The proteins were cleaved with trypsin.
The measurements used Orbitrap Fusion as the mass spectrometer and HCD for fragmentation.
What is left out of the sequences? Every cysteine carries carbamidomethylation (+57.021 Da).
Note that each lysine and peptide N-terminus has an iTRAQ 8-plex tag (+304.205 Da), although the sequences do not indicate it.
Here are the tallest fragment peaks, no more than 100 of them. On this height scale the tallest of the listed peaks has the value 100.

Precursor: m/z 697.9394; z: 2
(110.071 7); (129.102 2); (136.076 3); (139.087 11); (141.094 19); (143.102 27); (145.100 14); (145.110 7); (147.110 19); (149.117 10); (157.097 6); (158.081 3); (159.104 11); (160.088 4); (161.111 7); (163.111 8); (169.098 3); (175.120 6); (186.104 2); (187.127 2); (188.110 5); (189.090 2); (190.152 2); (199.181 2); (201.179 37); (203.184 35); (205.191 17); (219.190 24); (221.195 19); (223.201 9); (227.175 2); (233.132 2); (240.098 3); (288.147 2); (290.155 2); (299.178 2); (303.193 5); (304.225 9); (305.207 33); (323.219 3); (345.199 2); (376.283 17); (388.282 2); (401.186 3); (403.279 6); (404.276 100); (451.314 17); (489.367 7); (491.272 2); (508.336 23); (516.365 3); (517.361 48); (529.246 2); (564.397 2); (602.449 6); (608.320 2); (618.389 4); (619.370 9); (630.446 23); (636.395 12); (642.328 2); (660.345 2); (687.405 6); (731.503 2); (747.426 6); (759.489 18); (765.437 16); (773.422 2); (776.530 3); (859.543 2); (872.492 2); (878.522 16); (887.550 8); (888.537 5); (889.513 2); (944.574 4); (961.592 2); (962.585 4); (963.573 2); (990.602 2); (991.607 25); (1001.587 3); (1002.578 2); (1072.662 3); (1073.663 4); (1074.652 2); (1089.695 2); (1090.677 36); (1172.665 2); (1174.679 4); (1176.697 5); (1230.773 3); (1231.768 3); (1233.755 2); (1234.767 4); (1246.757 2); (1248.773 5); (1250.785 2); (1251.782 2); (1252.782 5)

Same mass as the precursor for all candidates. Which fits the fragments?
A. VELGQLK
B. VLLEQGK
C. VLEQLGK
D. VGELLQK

VLLEQGK, labeled B.

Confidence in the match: high
Interpreted peaks: 376.283 a1; 404.276 b1; 451.314 y1; 489.367 a2; 508.336 y2; 517.361 b2; 602.449 a3; 618.389 y3-H2O; 619.370 y3-NH3; 630.446 b3; 636.395 y3; 747.426 y4-H2O; 759.489 b4; 765.437 y4; 878.522 y5; 887.550 b5; 944.574 b6; 991.607 y6